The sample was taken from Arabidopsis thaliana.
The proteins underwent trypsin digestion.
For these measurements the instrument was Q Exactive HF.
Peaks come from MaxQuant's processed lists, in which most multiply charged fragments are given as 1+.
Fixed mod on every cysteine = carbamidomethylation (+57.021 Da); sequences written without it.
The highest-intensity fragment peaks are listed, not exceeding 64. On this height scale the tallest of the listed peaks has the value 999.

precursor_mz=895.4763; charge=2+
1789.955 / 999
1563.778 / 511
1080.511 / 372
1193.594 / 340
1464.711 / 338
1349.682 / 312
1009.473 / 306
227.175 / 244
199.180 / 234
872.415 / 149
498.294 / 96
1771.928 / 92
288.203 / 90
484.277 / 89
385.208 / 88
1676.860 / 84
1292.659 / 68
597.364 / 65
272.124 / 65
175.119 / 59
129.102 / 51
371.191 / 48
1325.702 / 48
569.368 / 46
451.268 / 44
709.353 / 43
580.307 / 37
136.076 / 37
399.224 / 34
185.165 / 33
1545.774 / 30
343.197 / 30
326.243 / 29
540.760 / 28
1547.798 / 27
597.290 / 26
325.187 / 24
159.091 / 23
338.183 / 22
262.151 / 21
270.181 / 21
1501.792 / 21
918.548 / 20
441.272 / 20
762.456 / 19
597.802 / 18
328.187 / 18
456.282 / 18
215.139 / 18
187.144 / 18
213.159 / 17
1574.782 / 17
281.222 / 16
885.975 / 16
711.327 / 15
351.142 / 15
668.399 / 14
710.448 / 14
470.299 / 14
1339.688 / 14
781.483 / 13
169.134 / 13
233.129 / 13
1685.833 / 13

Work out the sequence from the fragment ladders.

The precursor at m/z 895.4763 with charge 2+ has a neutral mass of 1788.938 Da.

y ladder (C-terminus first), start = water + proton (19.018):
y1 175.119: +156.101 = R
y2 338.183: +163.064 = Y
y3 451.268: +113.085 = L/I
y4 580.307: +129.039 = E
y5 709.353: +129.046 = E
y6 872.415: +163.062 = Y
y7 1009.473: +137.058 = H
y8 1080.511: +71.038 = A
y9 1193.594: +113.083 = L/I
y10 1292.659: +99.065 = V
y11 1349.682: +57.023 = G
y12 1464.711: +115.029 = D
y13 1563.778: +99.067 = V
y14 1676.860: +113.082 = L/I
The whole peptide (MH+) lies 113.09 above the last y ion, matching L/I

Series: b; read from: N-terminus; start: a proton (1.007):
b2 227.175: +226.168 = maybe L/I + L/I
b3 326.243: +99.068 = V
b4 441.272: +115.029 = D
b5 498.294: +57.022 = G
b6 597.364: +99.070 = V
b7 710.448: +113.084 = L/I
b8 781.483: +71.035 = A
b9 918.548: +137.065 = H
b 1339.688: +421.140 = a stretch that the mass alone does not identify
(MH+ - H2O) less the final b ion: 432.25 = a stretch that the mass alone does not identify

This spectrum was matched to IIVDGVIAHYEELYR, which has a computed mass of 1788.941 Da. The steps do not tell L from I, so the letters chosen there are not shown by the ladders.

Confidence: very strong, 99%
Fragment ions:
p	1789.955
y(13)	1563.778
y(8)	1080.511
y(9)	1193.594
y(12)	1464.711
y(11)	1349.682
y(7)	1009.473
b(2)	227.175
a(2)	199.180
y(6)	872.415
b(5)	498.294
internal-IVDG	385.208
y(14)	1676.860
y(10)	1292.659
b(6)	597.364
internal-VDG	272.124
y(1)	175.119
internal-VDGV	371.191
a(6)	569.368
y(3)	451.268
y(5)	709.353
y(4)	580.307
Imm-Y	136.076
internal-IV-CO	185.165
y(13)-H2O	1545.774
b(3)	326.243
y(8)^2	540.760
y(2)	338.183
internal-GVI	270.181
b(9)	918.548
b(4)	441.272
internal-IVD	328.187
internal-IV	213.159
b(7)	710.448
a(5)	470.299
b(12)	1339.688
b(8)	781.483